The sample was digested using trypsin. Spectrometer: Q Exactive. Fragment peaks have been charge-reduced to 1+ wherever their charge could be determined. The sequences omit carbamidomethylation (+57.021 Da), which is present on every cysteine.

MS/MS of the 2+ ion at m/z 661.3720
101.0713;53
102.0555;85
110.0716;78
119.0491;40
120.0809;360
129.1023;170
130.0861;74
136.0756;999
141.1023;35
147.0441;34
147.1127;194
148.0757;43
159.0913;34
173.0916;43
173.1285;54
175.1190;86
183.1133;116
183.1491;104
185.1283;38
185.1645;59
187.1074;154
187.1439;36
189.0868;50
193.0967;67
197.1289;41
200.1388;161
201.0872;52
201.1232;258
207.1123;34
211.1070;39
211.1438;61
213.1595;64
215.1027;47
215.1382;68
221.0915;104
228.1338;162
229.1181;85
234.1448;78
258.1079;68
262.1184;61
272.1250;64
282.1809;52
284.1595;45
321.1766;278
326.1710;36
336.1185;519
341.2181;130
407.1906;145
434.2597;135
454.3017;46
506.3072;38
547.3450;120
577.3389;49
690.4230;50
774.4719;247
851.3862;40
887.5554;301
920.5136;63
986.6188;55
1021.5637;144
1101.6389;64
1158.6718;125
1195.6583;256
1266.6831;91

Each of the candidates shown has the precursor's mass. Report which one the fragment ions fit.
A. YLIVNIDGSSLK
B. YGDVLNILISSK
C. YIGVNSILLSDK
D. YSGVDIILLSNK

The answer is B. Looking at matched b and y ions, we get 3 for A, 11 for B, 2 for C and 3 for D.

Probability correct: 0.99
Explained peaks:
y1-H2O 129.10
y1-NH3 130.09
Imm-Y 136.08
y1 147.11
int(IS-CO) 173.13
int(IS-H2O) 183.11
int(VL-CO) 185.16
int(DV-CO) 187.11
a2 193.10
int(LN-CO) 200.14
int(IS) 201.12
int(VL) 213.16
int(DV) 215.10
b2 221.09
int(LN) 228.13
y2 234.14
int(GDV) 272.13
y3 321.18
b3 336.12
int(LNI) 341.22
y4 434.26
int(LNIL) 454.30
y5 547.35
y7 774.47
y8 887.56
y9 986.62
y11 1158.67